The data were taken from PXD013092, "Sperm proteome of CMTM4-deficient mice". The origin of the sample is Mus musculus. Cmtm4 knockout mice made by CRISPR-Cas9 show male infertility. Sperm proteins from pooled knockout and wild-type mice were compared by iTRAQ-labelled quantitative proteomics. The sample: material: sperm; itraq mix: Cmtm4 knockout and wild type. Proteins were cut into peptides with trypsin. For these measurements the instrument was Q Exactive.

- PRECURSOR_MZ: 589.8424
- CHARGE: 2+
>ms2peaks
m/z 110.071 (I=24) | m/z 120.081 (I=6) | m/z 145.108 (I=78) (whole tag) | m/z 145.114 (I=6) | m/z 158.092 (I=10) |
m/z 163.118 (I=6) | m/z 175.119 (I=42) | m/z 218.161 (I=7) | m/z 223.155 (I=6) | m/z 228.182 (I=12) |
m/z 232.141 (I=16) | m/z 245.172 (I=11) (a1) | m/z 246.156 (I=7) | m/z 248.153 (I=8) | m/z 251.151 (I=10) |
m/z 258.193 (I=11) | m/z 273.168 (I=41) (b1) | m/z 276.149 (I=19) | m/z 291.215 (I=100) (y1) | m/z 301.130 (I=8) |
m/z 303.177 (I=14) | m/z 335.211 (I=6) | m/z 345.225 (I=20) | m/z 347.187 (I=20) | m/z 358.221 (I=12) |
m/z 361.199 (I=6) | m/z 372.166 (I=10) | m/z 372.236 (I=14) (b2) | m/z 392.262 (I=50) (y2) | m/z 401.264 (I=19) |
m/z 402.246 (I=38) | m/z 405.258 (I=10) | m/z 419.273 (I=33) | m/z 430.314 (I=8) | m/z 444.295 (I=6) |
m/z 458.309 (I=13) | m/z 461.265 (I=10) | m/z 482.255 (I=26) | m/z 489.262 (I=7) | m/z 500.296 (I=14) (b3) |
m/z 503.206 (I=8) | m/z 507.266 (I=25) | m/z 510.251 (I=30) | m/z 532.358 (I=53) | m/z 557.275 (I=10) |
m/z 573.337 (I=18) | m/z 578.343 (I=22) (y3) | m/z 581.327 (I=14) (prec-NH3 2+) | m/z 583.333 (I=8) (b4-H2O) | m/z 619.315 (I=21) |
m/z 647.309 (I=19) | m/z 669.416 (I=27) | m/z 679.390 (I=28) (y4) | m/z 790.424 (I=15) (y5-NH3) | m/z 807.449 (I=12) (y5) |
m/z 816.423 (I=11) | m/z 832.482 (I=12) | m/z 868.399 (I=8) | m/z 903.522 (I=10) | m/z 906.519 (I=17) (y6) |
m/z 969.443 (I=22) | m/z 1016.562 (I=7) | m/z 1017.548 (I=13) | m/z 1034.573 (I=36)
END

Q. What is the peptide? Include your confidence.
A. (+144.10)-QVQTWTK(+144.10)
Estimated confidence: secure

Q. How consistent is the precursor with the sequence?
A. Calculated m/z 589.8422 implies an error of +0.3 ppm.

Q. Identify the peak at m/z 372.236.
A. The peak at m/z 372.236 belongs to b2, i.e. the first 2 residues (QV), charge 1+.

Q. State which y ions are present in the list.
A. y1, y2, y3, y4, y5 and y6.